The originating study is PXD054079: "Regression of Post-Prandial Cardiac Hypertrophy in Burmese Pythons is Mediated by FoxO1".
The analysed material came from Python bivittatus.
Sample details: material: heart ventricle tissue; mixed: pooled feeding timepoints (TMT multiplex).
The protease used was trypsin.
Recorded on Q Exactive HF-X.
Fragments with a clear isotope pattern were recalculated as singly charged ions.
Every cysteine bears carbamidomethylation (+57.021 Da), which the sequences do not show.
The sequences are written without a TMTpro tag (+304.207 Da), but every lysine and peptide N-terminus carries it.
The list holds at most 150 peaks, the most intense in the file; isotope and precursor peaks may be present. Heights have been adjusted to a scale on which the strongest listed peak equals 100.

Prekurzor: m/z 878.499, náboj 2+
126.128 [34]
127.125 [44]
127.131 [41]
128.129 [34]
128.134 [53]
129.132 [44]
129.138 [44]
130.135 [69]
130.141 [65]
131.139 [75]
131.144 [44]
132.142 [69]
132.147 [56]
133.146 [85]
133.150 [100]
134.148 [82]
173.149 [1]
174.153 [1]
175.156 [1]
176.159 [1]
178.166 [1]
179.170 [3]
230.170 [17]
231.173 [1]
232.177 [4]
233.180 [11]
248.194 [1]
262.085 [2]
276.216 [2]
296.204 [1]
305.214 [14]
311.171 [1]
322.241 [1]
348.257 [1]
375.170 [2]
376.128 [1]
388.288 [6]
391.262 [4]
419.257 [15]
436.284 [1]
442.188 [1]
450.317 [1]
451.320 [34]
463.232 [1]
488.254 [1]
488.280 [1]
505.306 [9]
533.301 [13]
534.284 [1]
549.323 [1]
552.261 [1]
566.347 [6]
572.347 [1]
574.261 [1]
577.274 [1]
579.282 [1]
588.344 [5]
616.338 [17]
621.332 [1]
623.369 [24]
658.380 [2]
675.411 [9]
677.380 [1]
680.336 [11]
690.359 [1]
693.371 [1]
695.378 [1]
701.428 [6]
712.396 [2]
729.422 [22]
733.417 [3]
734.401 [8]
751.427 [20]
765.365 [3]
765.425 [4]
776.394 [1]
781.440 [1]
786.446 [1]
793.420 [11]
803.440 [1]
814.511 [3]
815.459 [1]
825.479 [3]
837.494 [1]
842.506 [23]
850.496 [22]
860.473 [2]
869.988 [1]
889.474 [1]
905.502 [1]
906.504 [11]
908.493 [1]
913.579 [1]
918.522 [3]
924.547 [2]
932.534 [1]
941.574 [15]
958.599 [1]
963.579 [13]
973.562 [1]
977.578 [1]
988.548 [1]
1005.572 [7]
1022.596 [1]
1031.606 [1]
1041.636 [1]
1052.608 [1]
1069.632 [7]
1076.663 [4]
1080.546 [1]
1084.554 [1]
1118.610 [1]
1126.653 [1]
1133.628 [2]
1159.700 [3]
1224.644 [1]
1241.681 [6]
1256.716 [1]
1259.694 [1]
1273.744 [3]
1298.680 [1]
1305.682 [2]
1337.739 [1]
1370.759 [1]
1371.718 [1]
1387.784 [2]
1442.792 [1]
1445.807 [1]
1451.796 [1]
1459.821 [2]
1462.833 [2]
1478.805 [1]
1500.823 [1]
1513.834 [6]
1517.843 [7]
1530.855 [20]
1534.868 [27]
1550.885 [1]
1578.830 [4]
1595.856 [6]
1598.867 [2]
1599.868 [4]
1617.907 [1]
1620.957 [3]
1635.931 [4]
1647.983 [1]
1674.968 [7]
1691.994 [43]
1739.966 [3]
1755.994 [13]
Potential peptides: {"NNM(+15.99)IIVQGDK": "99%"}
Formula: C63[13C]14H132N16[15N]4O23S
Bond coverage: 9 of 9
Organism: Python bivittatus
Neutral mass: 1754.983 Da
Peaks accounted for:
| m/z | ion |
|---|---|
| 451.320 | y1 |
| 566.347 | y2 |
| 623.369 | y3 |
| 751.427 | y4 |
| 850.496 | y5 |
| 963.579 | y6 |
| 1076.663 | y7 |
| 1337.739 | y9 |
| 419.257 | b1 |
| 533.301 | b2 |
| 680.336 | b3 |
| 793.420 | b4 |
| 906.504 | b5 |
| 1005.572 | b6 |
| 1133.628 | b7 |
| 1305.682 | b9 |
| 549.323 | y2-17 |
| 733.417 | y4-18 |
| 734.401 | y4-17 |
| 1159.700 | y8-64 |
| 1273.744 | y9-64 |
| 616.338 | b3-64 |
| 729.422 | b4-64 |
| 776.394 | b4-17 |
| 842.506 | b5-64 |
| 889.474 | b5-17 |
| 941.574 | b6-64 |
| 988.548 | b6-17 |
| 1069.632 | b7-64 |
| 1126.653 | b8-64 |
| 1241.681 | b9-64 |
| 391.262 | a1 |
| 505.306 | a2 |
| 765.425 | a4 |
| 977.578 | a6 |
| 869.988 | prec-17^2 |
| 1755.994 | prec |
| 375.170 | int. NM(+15.99)I |
| 488.254 | int. NM(+15.99)II |
| 305.214 | tag ion |
| 126.128 | tag reporter |
| 127.125 | tag reporter |
| 127.131 | tag reporter |
| 128.129 | tag reporter |
| 128.134 | tag reporter |
| 129.132 | tag reporter |
| 129.138 | tag reporter |
| 130.135 | tag reporter |
| 130.141 | tag reporter |
| 131.139 | tag reporter |
| 131.144 | tag reporter |
| 132.142 | tag reporter |
| 132.147 | tag reporter |
| 133.146 | tag reporter |
| 133.150 | tag reporter |
| 134.148 | tag reporter |